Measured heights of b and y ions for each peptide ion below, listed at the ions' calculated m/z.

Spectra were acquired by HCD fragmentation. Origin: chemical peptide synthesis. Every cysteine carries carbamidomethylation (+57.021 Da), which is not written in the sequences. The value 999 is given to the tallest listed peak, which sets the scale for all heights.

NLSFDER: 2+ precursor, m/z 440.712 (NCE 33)
175.119	331	y1
228.134	126	b2
304.162	999	y2
315.166	14	b3
419.188	158	y3
566.257	154	y4
653.289	883	y5
766.373	58	y6

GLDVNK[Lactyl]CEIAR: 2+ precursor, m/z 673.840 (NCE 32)
171.113	200	b2
175.119	999	y1
246.156	146	y2
286.140	374	b3
350.187	14	b6²⁺
359.240	85	y3
385.208	31	b4
481.740	1	y7²⁺
488.283	80	y4
499.251	16	b5
586.784	5	b10²⁺
588.788	32	y9²⁺
645.330	3	y10²⁺
699.367	19	b6
988.440	2	b8
1101.525	31	b9

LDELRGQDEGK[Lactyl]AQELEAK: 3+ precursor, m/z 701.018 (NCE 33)
147.113	216	y1
218.150	439	y2
229.118	325	b2
314.177	44	b5²⁺
347.193	213	y3
358.161	72	b3
460.277	251	y4
494.769	58	y8²⁺
589.319	294	y5
627.346	91	b5
657.320	50	b11²⁺
684.367	51	b6
717.378	455	y6
788.415	999	y7
812.426	82	b7
815.905	75	y14²⁺
872.447	75	y15²⁺
927.453	405	b8
936.969	206	y16²⁺
988.531	110	y8
994.482	436	y17²⁺
1045.552	261	y9
1056.496	206	b9
1113.517	336	b10
1174.595	68	y10
1313.633	103	b11
1384.670	98	b12